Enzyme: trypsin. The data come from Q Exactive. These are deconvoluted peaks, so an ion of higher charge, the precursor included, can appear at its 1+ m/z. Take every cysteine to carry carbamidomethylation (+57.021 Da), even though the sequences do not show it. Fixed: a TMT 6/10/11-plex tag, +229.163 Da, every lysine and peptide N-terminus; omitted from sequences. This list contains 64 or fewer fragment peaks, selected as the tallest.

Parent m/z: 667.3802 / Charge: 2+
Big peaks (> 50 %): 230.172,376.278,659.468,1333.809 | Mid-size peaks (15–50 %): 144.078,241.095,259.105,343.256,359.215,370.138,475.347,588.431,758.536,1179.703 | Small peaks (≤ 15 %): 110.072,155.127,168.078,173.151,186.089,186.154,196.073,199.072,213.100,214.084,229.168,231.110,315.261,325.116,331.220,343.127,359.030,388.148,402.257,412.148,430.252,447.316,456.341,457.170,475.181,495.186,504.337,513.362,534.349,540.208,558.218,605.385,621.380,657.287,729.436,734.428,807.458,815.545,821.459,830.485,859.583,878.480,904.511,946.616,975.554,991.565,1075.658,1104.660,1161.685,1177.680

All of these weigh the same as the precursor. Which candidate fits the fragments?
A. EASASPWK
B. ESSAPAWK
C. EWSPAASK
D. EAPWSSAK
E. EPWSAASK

The peptide is EAPWSSAK (D). Ion types: b and y; matched: 5 for A, 3 for B, 5 for C, 9 for D and 6 for E.

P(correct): 0.99
Assigned peaks: 230.172 intact tag, 331.220 a1, 359.215 b1, 376.278 y1, 402.257 a2, 430.252 b2, 447.316 y2, 534.349 y3, 621.380 y4, 807.458 y5, 904.511 y6, 975.554 y7